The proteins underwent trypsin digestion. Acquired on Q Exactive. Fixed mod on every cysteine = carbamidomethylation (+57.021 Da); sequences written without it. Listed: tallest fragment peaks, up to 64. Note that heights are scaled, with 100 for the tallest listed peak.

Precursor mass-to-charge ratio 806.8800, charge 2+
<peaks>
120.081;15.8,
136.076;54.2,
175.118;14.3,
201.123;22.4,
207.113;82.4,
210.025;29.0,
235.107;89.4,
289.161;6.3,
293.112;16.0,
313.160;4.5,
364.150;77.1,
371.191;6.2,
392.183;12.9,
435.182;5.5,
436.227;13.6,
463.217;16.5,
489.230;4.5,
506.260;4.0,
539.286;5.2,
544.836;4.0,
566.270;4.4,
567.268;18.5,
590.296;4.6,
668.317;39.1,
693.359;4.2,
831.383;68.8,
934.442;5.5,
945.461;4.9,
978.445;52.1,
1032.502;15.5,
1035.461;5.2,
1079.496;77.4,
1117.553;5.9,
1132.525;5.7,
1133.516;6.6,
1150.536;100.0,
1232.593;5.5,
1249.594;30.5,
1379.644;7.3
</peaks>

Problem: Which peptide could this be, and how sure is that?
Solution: AYEVATFYTMFNR 0.99

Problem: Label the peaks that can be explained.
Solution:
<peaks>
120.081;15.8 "imm. F",
136.076;54.2 "imm. Y",
175.118;14.3 "y1",
201.123;22.4 "none",
207.113;82.4 "a2",
210.025;29.0 "none",
235.107;89.4 "b2",
289.161;6.3 "y2",
293.112;16.0 "internal YE",
313.160;4.5 "none",
364.150;77.1 "b3",
371.191;6.2 "none",
392.183;12.9 "internal YEV",
435.182;5.5 "none",
436.227;13.6 "y3",
463.217;16.5 "b4",
489.230;4.5 "none",
506.260;4.0 "none",
539.286;5.2 "none",
544.836;4.0 "none",
566.270;4.4 "none",
567.268;18.5 "y4",
590.296;4.6 "none",
668.317;39.1 "y5",
693.359;4.2 "none",
831.383;68.8 "y6",
934.442;5.5 "none",
945.461;4.9 "none",
978.445;52.1 "y7",
1032.502;15.5 "none",
1035.461;5.2 "none",
1079.496;77.4 "y8",
1117.553;5.9 "none",
1132.525;5.7 "y9-H2O",
1133.516;6.6 "y9-NH3",
1150.536;100.0 "y9",
1232.593;5.5 "none",
1249.594;30.5 "y10",
1379.644;7.3 "none"
</peaks>

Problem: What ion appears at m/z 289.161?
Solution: Peak at m/z 289.161, assigned y2: the last 2 residues (NR), charge 1+.

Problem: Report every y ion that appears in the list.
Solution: y1, y2, y3, y4, y5, y6, y7, y8, y9 and y10.

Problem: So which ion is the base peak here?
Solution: The peak at m/z 1150.536 belongs to y9, i.e. the last 9 residues (ATFYTMFNR), charge 1+.